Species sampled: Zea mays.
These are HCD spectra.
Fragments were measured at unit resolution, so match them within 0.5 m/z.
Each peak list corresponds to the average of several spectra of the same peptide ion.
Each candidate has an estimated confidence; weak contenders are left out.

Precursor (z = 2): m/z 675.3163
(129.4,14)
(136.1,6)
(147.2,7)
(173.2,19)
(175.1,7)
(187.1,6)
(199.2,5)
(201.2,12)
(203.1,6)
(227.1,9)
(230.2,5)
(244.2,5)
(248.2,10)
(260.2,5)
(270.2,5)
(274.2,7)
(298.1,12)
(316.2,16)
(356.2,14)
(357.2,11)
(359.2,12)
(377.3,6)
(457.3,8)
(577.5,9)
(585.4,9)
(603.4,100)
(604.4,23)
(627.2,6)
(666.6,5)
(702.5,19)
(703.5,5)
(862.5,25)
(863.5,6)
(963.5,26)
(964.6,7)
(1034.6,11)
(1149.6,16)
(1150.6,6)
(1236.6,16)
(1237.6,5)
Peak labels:
147.2,y1 +K
248.2,y2 +T
377.3,y3 +E
603.4,y5 +PE
702.5,y6 +V
862.5,y7 +C(cam)
963.5,y8 +T
1034.6,y9 +A
1149.6,y10 +D
1236.6,y11 +S
201.2,b2 +IS
316.2,b3 +D
230.2,y2-18
585.4,y5-18
298.1,b3-18
173.2,a2
359.2,a4 or y3-18
604.4,y5 13C
703.5,y6 13C
863.5,y7 13C
964.6,y8 13C
1150.6,y10 13C
1237.6,y11 13C
Putative IDs: {"ISDATC(cam)VPEETK": "99%"}
Residues whose order the peaks leave open: P8-E9